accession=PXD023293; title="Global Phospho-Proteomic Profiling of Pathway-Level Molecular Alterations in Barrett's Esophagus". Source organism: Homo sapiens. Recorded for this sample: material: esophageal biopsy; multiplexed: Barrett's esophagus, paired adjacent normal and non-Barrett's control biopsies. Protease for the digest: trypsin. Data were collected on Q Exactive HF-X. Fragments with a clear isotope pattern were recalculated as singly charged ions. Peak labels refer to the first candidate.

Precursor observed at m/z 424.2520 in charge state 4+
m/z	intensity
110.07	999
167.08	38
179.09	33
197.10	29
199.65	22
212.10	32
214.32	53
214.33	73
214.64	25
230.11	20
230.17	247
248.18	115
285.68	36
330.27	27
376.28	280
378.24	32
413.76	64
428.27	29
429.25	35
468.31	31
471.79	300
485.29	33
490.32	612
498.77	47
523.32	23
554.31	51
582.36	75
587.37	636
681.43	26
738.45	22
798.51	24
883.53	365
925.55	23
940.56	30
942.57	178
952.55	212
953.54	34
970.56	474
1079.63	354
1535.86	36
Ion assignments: 376.28 = y1+ +K[TMT6plex]; 490.32 = y2+ +N; 587.37 = y3+ +P; 498.77 = y8++; 378.24 = b5++; 413.76 = b6++ +A; 883.53 = b7+ +G; 970.56 = b8+ +S; 554.31 = b9++ +H; 285.68 = y3-NH3++; 468.31 = b2-NH3+; 582.36 = b3-NH3+; 681.43 = b4-NH3+; 738.45 = b5-NH3+; 952.55 = b8-H2O+; 953.54 = b8-NH3+; 942.57 = a8+; 212.10 = int. PN; 110.07 = imm. H; 230.17 = cleaved tag
Ranking:
1. [TMT6plex]-RVNVGAGSHPNK[TMT6plex]	0.99
Mods: a TMT 6/10/11-plex tag on the N-terminus and a TMT 6/10/11-plex tag on K12
Error: -0.0 ppm
Matched intensity: 77%
Cleavages seen: 8 of 11
From protein: Filamin-A (FLNA, P21333)
Position in protein: 760-771
Species: Homo sapiens
Observed mass: 1692.979 Da
Order taken from the database: R1-V4